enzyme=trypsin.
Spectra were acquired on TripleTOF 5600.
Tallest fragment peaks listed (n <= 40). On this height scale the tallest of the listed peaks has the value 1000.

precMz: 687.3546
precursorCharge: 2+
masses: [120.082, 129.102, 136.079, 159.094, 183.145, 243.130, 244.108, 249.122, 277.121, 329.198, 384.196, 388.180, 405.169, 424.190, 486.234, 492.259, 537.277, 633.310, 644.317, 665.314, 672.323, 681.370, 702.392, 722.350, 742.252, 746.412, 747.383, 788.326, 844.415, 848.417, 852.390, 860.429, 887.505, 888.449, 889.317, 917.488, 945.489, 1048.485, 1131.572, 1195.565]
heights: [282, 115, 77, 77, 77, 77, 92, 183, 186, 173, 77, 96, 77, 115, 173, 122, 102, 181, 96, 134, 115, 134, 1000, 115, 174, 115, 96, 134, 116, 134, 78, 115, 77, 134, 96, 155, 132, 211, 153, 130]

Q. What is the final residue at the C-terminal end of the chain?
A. R (arginine).

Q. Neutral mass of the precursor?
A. 1372.695 Da, from (m/z − 1.00728) × 2.

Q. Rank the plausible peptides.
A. LEWGWPLYPGR (secure, 99%)

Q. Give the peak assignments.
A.
y6: 702.392
y3: 329.198
b4: 486.234
y9: 1131.572
y8: 945.489
y4: 492.259
b5: 672.323
a5: 644.317
imm W: 159.094
b2: 243.130